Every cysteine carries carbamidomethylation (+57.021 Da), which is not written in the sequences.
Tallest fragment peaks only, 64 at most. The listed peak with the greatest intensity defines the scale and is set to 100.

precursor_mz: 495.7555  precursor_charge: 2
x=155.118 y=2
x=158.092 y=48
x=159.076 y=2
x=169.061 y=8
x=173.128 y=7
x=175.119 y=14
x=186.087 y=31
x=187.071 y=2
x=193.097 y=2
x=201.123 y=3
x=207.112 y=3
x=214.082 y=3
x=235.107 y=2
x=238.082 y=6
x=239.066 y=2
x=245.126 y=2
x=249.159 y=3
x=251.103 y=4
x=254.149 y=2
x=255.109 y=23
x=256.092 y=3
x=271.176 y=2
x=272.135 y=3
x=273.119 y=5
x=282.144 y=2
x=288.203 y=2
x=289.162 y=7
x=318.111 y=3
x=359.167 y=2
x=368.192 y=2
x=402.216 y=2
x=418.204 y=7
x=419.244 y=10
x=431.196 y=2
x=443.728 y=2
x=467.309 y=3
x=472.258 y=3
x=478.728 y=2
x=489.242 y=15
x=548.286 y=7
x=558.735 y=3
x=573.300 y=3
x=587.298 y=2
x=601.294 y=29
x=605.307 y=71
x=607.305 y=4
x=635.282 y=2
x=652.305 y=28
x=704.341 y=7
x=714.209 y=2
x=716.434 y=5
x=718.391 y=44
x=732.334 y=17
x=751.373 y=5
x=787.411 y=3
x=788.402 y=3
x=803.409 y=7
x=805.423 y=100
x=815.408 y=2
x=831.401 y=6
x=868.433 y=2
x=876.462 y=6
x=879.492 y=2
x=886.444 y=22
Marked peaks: 175.119 [y1] | 288.203 [y2] | 419.244 [y3] | 548.286 [y4] | 605.307 [y5] | 718.391 [y6] | 805.423 [y7] | 876.462 [y8] | 186.087 [b2] | 273.119 [b3] | 271.176 [y2-NH3] | 402.216 [y3-NH3] | 587.298 [y5-H2O] | 787.411 [y7-H2O] | 788.402 [y7-NH3] | 169.061 [b2-NH3] | 255.109 [b3-H2O] | 256.092 [b3-NH3] | 368.192 [b4-H2O] | 158.092 [a2] | 245.126 [a3] | 159.076 [int(AS)] | 173.128 [int(SL-CO)] | 187.071 [int(GE)] | 201.123 [int(SL)] | 318.111 [int(GEM)] | 431.196 [int(LGEM)]
Best hit: NASLGEMIR, high, 99%
Modified residues: none | Molecular formula: C40H71N13O14S | Bonds covered: 8 of 8 | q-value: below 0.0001 | Observed mass: 989.496 Da | Order taken from the database: none

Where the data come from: The sample analysed here came from Aquifex aeolicus. Recorded for this sample: strain: VF5; material: cells; medium: SME mineral medium with thiosulfate under H2/CO2; time: late exponential phase; extract: total protein extract (5% SDS), S-Trap digestion. The digest was prepared with trypsin. Fragment spectra were generated by HCD and measured on Q Exactive.